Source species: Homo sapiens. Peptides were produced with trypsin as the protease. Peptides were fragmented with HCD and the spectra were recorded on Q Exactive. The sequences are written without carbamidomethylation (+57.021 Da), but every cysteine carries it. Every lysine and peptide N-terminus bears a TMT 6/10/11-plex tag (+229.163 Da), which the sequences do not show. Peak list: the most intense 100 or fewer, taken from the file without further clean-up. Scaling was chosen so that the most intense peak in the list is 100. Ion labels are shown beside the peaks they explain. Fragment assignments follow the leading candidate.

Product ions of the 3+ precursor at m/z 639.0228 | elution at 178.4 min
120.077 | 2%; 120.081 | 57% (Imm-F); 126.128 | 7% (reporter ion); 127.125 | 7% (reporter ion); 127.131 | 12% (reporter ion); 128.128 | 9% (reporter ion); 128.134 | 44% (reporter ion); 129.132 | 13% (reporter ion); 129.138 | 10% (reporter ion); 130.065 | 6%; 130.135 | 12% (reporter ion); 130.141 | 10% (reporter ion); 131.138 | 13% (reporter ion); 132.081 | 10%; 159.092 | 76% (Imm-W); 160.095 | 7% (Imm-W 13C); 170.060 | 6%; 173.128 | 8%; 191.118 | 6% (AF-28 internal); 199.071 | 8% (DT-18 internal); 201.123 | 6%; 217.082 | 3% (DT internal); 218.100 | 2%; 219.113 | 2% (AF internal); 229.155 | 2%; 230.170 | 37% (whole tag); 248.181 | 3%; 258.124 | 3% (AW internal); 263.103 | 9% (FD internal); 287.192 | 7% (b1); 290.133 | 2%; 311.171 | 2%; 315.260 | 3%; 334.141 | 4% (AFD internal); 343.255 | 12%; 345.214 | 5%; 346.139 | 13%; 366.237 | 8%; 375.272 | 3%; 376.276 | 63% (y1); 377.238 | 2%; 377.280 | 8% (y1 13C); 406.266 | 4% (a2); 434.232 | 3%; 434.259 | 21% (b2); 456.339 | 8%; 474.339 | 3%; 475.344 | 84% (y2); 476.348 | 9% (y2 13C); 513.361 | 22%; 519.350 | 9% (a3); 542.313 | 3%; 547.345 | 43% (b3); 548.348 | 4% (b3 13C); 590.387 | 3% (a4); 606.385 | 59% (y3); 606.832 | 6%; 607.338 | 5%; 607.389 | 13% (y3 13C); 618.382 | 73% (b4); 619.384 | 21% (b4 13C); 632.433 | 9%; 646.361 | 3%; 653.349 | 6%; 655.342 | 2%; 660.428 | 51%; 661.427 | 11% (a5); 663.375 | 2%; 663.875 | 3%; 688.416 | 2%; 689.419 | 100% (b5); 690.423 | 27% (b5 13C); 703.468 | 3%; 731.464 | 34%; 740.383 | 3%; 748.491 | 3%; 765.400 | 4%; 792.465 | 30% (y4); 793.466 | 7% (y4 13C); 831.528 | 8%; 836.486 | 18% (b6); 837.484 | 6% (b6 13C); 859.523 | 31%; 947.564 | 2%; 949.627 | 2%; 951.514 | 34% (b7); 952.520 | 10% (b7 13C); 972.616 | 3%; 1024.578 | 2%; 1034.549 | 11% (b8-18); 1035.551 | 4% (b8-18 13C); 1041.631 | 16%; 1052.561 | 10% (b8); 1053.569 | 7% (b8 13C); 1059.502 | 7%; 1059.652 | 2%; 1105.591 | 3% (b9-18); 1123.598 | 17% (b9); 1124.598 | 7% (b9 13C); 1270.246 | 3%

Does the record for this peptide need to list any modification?
No, there is none to report.

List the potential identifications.
- GFLAAFDTAWMVK, probability 0.99

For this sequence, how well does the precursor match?
Calculation gives m/z 639.0233, hence an error of -0.7 ppm.

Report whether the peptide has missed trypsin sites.
Missed cleavages: none.

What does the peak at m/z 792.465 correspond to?
m/z 792.465 is y4: the last 4 residues (WMVK), charge 1+.